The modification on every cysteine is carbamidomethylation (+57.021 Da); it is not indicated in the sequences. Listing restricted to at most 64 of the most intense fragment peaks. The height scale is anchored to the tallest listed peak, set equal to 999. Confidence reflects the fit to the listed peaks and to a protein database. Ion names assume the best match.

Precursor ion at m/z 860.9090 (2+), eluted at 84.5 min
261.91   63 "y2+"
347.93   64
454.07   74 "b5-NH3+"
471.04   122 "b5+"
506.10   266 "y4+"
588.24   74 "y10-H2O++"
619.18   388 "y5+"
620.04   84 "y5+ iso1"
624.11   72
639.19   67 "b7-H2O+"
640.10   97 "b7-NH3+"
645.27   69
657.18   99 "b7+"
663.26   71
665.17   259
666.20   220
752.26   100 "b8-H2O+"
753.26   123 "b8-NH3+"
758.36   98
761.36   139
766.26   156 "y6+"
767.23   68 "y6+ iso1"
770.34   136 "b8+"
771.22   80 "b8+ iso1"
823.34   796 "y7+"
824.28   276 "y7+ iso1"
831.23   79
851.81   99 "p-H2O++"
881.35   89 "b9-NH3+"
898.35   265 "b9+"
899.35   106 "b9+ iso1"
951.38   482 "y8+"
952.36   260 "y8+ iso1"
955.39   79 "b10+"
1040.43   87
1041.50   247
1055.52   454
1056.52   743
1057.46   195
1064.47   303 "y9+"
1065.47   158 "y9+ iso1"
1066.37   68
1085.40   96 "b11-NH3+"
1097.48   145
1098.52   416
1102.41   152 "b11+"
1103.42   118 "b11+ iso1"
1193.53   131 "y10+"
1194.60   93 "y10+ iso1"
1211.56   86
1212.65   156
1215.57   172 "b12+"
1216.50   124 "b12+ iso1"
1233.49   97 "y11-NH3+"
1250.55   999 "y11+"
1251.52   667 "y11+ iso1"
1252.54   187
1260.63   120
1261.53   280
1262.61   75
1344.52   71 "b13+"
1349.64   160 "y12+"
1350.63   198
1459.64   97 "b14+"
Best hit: ANDAVGELQGFIEDSR
Match probability: 99%
Mods: none | Elemental formula: C72H113N21O28 | Precursor error: -1.7 ppm | Intensity explained: 64% | Backbone bonds with an ion: 11 of 15 | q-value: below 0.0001 | Measured neutral mass: 1719.803 Da | Order not shown by the fragments: A1-A4, S15-R16

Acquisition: Organism: Rhizobium cf. leguminosarum. Sample conditions: material: whole cell lysate; treatment: sulfoquinovose. The peptides result from digestion with trypsin. Setup: LTQ Orbitrap Elite, CID. The fragment scans are low resolution (about ±0.5 m/z).